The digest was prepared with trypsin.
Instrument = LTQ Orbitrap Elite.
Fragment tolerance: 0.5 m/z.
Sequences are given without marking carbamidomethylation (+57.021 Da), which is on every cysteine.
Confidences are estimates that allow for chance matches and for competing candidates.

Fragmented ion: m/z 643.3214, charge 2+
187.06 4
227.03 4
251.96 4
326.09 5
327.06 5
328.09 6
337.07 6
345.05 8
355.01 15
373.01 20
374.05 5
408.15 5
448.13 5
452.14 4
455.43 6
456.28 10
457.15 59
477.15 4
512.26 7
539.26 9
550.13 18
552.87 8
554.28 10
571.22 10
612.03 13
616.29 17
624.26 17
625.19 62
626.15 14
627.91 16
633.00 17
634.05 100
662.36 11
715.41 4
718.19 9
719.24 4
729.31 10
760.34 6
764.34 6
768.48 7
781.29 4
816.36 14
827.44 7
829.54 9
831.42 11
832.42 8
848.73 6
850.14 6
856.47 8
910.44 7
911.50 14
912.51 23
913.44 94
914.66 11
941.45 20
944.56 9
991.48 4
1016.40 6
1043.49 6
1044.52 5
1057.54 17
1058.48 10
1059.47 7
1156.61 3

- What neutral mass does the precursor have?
  Subtract 1.00728 from the m/z and multiply the result by 2: 1284.628 Da.

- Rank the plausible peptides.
  EGWPSSAYGVTK[Label:2H(4)]
Estimated confidence: almost certain
Not ruled out: n/a

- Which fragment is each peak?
  b2 (187.06); y2 (251.96); a3 (345.05); b3-H2O (355.01); b3 (373.01); b3 isotope (374.05); y4 (408.15); b4-H2O (452.14); y9++ (457.15); b5-H2O (539.26); y10++ (550.13); y5-NH3 (554.28); y5 (571.22); y6-H2O (624.26); y6-NH3 (625.19); precursor-H2O++ (634.05); b7 (715.41); y7 (729.31); y8 (816.36); y9 (913.44); b10-H2O (1016.40); y11 (1156.61)

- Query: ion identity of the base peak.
  m/z 634.05: precursor-H2O++, the whole peptide after loss of water.

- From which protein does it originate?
  Carbonyl reductase [NADPH] 1 (CBR1, P16152), residues 187 to 198.